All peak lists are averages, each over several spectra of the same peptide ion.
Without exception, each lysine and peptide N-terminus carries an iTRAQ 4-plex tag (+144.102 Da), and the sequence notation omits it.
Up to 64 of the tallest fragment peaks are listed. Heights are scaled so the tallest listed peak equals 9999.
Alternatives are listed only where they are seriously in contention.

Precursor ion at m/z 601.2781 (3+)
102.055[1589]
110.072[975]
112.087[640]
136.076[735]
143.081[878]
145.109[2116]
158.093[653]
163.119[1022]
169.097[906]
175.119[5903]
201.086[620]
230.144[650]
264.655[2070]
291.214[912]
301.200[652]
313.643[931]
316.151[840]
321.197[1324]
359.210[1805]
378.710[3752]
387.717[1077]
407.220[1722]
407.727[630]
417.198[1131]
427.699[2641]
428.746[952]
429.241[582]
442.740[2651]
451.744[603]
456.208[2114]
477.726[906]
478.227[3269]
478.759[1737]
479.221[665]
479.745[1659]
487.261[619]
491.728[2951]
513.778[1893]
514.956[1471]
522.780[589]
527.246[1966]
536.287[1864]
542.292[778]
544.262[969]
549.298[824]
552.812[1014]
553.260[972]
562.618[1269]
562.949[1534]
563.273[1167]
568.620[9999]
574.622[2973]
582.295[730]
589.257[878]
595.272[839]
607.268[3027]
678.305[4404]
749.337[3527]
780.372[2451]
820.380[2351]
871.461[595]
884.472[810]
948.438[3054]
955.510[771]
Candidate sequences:
- ASRS(ph)LDGAAAAESTDR [strong]
- AS(ph)RSLDGAAAAESTDR [very weak]
The fragments leave the site open.
PTMs: phosphorylation on S4 | Elemental formula: C65[13C]3H117N23[15N]O31P | Theoretical neutral mass: 1800.8125 Da | Matched intensity: 66% | Bond coverage: 10 of 15 | Organism: Mus musculus | Residues the ladder does not order: A1-R3, L5-D6, S13-D15
Annotated peaks for the leading candidate:
102.06 imm E
112.09 imm R-NH3
143.08 AA internal
145.11 intact tag
158.09 y1-NH3
175.12 y1
201.09 AE internal
230.14 b3(2+)
264.66 b4-H3PO4(2+)
313.64 b4(2+)
321.20 b5-H3PO4(2+)
378.71 b6-H3PO4(2+)
407.22 b7-H3PO4(2+)
407.73 b7-H3PO4(2+)+i
427.70 b6(2+)
442.74 b8-H3PO4(2+)
456.21 b7(2+)
478.23 y4
491.73 b8(2+)
513.78 b10-H3PO4(2+)
527.25 b9(2+)
549.30 b11-H3PO4(2+)
568.62 p-H3PO4(3+)
589.26 y5-H2O
595.27 p-H2O(3+)
607.27 y5
678.31 y6
749.34 y7
820.38 y8
884.47 b8-H3PO4
948.44 y10
955.51 b9-H3PO4

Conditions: The specimen is from Mus musculus. The data were collected using HCD fragmentation.